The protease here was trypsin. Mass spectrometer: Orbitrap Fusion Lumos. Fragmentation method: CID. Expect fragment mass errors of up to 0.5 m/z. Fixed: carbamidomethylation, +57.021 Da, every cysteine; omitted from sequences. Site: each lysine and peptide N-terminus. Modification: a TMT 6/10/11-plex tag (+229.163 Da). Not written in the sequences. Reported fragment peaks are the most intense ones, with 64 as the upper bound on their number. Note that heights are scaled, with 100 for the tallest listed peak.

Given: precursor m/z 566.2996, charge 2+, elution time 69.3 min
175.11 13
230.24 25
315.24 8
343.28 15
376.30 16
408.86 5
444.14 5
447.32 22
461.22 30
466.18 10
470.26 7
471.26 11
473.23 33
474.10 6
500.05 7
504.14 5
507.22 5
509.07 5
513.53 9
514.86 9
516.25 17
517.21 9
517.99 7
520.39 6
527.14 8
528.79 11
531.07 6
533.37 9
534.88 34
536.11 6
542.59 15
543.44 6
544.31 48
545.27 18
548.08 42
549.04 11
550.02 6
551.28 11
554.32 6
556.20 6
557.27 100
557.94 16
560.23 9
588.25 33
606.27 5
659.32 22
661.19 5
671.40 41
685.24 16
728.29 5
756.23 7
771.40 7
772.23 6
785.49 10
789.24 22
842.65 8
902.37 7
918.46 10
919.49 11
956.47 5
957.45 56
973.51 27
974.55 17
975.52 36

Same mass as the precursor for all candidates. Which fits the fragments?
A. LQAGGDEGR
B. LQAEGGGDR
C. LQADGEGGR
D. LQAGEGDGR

Option B: LQAEGGGDR. Count the b and y ions that match: 9 for A, 12 for B, 7 for C and 10 for D.

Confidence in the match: confident
Peaks accounted for: 175.11 [y1]; 315.24 [a1]; 343.28 [b1]; 444.14 [y5-17]; 461.22 [y5]; 471.26 [b2]; 557.27 [parent-18^2]; 661.19 [y7]; 671.40 [b4]; 728.29 [b5]; 771.40 [y8-18]; 785.49 [b6]; 789.24 [y8]; 957.45 [b8]